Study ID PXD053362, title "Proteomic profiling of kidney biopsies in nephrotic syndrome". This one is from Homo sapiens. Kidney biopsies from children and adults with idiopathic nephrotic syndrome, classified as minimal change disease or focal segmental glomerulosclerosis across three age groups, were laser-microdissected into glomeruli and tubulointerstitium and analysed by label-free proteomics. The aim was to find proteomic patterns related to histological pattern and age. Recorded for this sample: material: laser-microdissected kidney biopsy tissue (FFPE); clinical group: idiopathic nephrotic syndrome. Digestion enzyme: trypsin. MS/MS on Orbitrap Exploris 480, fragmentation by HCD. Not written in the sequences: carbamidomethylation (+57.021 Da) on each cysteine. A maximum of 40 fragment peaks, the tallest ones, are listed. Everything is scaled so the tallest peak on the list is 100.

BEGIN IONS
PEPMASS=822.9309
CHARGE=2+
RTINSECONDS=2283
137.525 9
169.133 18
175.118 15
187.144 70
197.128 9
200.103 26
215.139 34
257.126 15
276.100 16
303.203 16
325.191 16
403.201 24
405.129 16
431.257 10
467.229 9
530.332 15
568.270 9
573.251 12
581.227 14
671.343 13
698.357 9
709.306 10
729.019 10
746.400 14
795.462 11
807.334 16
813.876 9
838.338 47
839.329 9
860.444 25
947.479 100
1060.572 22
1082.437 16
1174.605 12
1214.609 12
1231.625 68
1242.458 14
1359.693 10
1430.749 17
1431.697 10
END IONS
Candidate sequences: no peptide assigned